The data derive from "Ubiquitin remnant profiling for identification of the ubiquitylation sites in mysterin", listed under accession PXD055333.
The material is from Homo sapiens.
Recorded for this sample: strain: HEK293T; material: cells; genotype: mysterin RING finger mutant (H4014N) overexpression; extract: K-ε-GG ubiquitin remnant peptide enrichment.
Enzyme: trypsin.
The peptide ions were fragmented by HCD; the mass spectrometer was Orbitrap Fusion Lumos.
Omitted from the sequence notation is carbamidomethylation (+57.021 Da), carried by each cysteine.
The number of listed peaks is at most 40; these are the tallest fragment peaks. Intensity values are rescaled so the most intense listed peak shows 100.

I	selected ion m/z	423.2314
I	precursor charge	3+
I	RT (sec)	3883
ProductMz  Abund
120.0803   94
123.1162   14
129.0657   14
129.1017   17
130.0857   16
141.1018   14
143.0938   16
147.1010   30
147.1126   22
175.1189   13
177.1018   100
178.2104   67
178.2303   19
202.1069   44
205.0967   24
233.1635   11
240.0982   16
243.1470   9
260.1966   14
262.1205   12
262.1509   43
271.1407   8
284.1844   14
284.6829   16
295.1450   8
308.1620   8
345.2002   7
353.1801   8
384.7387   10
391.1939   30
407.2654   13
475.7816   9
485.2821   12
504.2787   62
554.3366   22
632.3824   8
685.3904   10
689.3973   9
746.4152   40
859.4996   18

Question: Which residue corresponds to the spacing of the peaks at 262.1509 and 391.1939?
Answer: The spacing of 129.0430 matches glutamate (E), whose residue mass is 129.0426.

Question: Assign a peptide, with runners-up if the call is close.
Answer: GFGFIK(gg)LESR
Conf.: confident, 99%
Competing matches: none in contention

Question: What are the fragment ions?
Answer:
| m/z | ion |
|---|---|
| 175.12 | y1 |
| 262.15 | y2 |
| 391.19 | y3 |
| 504.28 | y4 |
| 746.42 | y5 |
| 859.50 | y6 |
| 205.10 | b2 |
| 262.12 | b3 |
| 177.10 | a2 |
| 120.08 | imm(F) |

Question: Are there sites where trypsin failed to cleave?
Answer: Missed cleavages: none.